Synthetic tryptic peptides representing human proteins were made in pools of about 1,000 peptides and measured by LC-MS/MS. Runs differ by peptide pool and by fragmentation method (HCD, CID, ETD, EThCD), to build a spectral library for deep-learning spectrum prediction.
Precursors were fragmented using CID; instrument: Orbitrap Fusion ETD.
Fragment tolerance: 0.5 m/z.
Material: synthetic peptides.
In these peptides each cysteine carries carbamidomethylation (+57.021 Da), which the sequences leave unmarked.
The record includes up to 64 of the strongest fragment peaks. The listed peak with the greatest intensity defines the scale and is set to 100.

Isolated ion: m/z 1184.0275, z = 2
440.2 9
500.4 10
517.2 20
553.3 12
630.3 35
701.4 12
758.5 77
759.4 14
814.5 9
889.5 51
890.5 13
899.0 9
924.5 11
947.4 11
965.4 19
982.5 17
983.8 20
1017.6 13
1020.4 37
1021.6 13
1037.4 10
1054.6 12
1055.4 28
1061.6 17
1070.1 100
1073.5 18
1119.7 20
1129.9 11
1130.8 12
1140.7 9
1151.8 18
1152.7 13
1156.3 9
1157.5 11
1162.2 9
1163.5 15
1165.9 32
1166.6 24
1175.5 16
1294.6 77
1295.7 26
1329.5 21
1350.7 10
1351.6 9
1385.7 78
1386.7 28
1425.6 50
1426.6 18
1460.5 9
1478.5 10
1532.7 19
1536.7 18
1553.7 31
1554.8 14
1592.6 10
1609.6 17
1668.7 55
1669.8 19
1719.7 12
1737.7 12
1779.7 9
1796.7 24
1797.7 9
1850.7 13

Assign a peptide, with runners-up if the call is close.
EVGDGLQDQMNCMMGALQELK
Probability: 0.99

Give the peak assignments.
517.2 (y4+); 630.3 (y5+ +L); 701.4 (y6+ +A); 758.5 (y7+ +G); 889.5 (y8+ +M); 1020.4 (y9+ +M); 1294.6 (y11+ +NC); 1425.6 (y12+ +M); 1553.7 (y13+ +Q); 1668.7 (y14+ +D); 1796.7 (y15+ +Q); 899.0 (y15++); 1070.1 (y19++); 1119.7 (y20++ +V); 1073.5 (b10+); 1478.5 (b13+ +NCM); 1609.6 (b14+ +M); 1737.7 (b16+ +GA); 1850.7 (b17+ +L); 1163.5 (y10-NH3+); 1536.7 (y13-NH3+); 1779.7 (y15-NH3+); 440.2 (b5-H2O+); 553.3 (b6-H2O+); 924.5 (b9-H2O+); 1055.4 (b10-H2O+); 1329.5 (b12-H2O+); 1460.5 (b13-H2O+); 1592.6 (b14-NH3+); 1719.7 (b16-H2O+); 759.4 (y7+ 13C); 890.5 (y8+ 13C); 1021.6 (y9+ 13C); 1295.7 (y11+ 13C); 1426.6 (y12+ 13C); 1554.8 (y13+ 13C); 1669.8 (y14+ 13C); 1797.7 (y15+ 13C)

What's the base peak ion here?
The ion y19++ gives the peak at m/z 1070.1; it corresponds to the last 19 residues (GDGLQDQMNCMMGALQELK), charge 2+.